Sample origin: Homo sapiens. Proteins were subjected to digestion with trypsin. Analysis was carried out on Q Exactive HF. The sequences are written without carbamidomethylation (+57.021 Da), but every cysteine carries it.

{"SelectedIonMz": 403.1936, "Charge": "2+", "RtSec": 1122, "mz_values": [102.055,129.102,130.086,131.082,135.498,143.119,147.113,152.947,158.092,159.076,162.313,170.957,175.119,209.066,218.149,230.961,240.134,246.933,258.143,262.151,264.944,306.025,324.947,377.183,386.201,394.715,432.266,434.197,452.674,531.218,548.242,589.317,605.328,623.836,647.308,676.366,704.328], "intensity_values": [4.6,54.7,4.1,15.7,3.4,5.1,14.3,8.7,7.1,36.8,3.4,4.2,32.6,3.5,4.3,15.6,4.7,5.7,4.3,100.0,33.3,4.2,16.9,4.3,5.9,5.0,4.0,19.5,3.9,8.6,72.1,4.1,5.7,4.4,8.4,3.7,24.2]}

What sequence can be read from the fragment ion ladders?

The precursor, m/z 403.1936 with charge state 2+, has neutral mass 804.373 Da.

Series: y; read from: C-terminus; start: water plus a proton (19.018):
y1 175.119: +156.101 = R
y2 262.151: +87.032 = S
y3 377.183: +115.032 = D
y4 434.197: +57.014 = G
y5 548.242: +114.045 = N
y6 647.308: +99.066 = V
y7 704.328: +57.020 = G
Spacing between the final y ion and MH+: 101.05 = T

b series (read from the N-terminus; start 1.007, a proton):
b2 159.076: +158.069 = a gap, perhaps A + S, or G + T
b3 258.143: +99.067 = V

The peptide in the match is TGVNGDSR, at 804.373 Da by calculation.

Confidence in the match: 99%
Assigned peaks: 262.151 -> y2; 548.242 -> y5; 159.076 -> b2; 175.119 -> y1; 704.328 -> y7; 434.197 -> y4; 131.082 -> a2; 531.218 -> y5-NH3; 647.308 -> y6; 158.092 -> y1-NH3; 240.134 -> b3-H2O; 377.183 -> y3; 258.143 -> b3